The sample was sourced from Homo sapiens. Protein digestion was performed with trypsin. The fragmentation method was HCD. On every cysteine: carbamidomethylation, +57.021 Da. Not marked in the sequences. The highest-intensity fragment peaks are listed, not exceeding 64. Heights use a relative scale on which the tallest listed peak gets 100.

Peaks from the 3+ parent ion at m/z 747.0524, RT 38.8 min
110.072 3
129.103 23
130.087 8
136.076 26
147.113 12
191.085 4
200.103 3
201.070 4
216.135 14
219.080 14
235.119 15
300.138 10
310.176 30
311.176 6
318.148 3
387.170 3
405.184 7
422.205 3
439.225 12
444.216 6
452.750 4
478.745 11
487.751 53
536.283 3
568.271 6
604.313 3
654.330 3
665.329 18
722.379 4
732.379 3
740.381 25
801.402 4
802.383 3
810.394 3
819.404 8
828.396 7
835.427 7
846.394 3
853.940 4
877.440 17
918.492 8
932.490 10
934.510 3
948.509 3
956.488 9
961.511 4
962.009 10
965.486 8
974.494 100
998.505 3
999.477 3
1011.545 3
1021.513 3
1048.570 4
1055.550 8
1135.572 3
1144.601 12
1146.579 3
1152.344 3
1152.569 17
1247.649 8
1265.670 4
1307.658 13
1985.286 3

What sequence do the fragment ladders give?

The precursor is at m/z 747.0524, its charge is 3+, and its neutral mass is 2238.135 Da.

y series, read from the C-terminus, beginning at water plus a proton (19.018):
y1 147.113: +128.095 = K
y2 310.176: +163.063 = Y
y3 439.225: +129.049 = E
y? 740.381: +301.156 = a gap, left open
y? 877.440: +137.059 = H
y? 974.494: +97.054 = P
y? 1144.601: +170.107 = possibly A + V, or G + L/I (order not shown)
y? 1307.658: +163.057 = Y
From the final y ion to the whole peptide (MH+): 931.48 = a gap, left open

The b ladder begins at 1.007 (a proton) and is read from the N-terminus:
b2 219.080: +218.073 = possibly A + M(+15.99), or M + S (order not shown)
b3 318.148: +99.068 = V
b4 405.184: +87.036 = S
b6 604.313: +199.129 = possibly A + K (order not shown)
b7 732.379: +128.066 = Q
b8 819.404: +87.025 = S
b9 932.490: +113.086 = L/I
b11 1152.569: +220.079 = possibly G + Y (order not shown)
b12 1265.670: +113.101 = L/I

From b 1152.569, y 1144.601 and the neutral mass: 57.02 = G

Sequence with mass gaps: {218.073}VS{199.129}QSLYGLPH{301.156}EYK. L = Leu or Ile.

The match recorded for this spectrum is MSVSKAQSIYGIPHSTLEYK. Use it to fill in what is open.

- MS: calculated 218.073, observed 218.073
- KA: calculated 199.132, observed 199.129
- STL: calculated 301.164, observed 301.156
Whole peptide: calculated 2238.135 Da, measured 2238.135.

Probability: 0.99
Annotation: 974.494 is y8; 487.751 is y8^2+; 310.176 is y2; 136.076 is imm Y; 740.381 is y6; 129.103 is y1-18; 665.329 is int PHSTLE; 877.440 is y7; 1152.569 is b11; 235.119 is int PH; 216.135 is int SK; 219.080 is b2; 1307.658 is y11; 439.225 is y3; 147.113 is y1; 1144.601 is y10; 478.745 is y8-18^2+; 932.490 is b9; 300.138 is b3-18; 956.488 is y8-18; 819.404 is b8; 965.486 is b18^2+; 130.087 is y1-17; 1247.649 is b12-18; 405.184 is b4; 835.427 is b16-18^2+; 568.271 is b11-17^2+; 1265.670 is b12; 801.402 is b8-18; 201.070 is b2-18; 191.085 is a2; 961.511 is y17^2+; 853.940 is y15^2+; 722.379 is y6-18; 110.072 is imm H; 654.330 is y11^2+; 387.170 is b4-18; 732.379 is b7; 318.148 is b3; 200.103 is int AQ; 802.383 is b8-17; 536.283 is int PHSTL; 604.313 is b6